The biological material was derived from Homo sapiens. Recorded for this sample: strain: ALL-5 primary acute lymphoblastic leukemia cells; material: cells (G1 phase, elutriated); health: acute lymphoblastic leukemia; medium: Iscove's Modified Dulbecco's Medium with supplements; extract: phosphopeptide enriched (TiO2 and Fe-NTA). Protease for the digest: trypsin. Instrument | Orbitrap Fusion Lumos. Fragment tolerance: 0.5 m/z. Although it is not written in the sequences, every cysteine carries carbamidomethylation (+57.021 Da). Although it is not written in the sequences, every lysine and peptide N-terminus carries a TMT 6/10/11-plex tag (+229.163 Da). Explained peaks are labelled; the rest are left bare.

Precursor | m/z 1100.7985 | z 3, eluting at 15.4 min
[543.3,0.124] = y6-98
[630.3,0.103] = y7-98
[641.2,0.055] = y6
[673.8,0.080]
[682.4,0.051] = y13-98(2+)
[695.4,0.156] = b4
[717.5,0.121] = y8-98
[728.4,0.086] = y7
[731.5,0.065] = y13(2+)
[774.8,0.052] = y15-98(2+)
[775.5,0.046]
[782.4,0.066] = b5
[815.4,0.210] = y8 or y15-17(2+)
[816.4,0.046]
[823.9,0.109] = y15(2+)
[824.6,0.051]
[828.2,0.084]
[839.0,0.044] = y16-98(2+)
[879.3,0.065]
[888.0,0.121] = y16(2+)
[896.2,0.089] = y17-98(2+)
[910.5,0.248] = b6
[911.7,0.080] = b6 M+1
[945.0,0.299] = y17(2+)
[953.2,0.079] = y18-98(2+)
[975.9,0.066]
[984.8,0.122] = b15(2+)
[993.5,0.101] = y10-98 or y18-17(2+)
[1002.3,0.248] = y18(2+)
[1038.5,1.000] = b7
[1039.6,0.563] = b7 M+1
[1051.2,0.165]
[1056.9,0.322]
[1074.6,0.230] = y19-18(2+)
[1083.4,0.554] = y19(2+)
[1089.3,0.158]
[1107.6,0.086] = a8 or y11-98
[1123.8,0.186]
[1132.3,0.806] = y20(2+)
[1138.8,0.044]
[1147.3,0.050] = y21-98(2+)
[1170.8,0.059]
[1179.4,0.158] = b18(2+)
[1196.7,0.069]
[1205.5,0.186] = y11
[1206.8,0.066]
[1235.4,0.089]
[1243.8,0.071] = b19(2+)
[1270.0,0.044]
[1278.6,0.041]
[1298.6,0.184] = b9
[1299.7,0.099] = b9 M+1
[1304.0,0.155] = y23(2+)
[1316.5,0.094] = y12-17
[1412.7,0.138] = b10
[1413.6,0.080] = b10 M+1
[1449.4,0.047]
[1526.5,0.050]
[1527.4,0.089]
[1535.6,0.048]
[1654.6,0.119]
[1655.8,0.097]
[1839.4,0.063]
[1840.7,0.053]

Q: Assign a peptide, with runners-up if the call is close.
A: {"QSSYSQQPYNNQGQQQNM[+15.9949]ESSGS[+79.9663]QGGR": "90%", "QSSYSQQPYNNQGQQQNM[+15.9949]ESS[+79.9663]GSQGGR": "5%"}

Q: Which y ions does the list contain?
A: y6, y7, y11, y13, y15, y16, y17, y18, y19, y20 and y23.

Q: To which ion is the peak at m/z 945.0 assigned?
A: The ion at m/z 945.0 is y17(2+), corresponding to the last 17 residues (NQGQQQNMESSGSQGGR), charge 2+.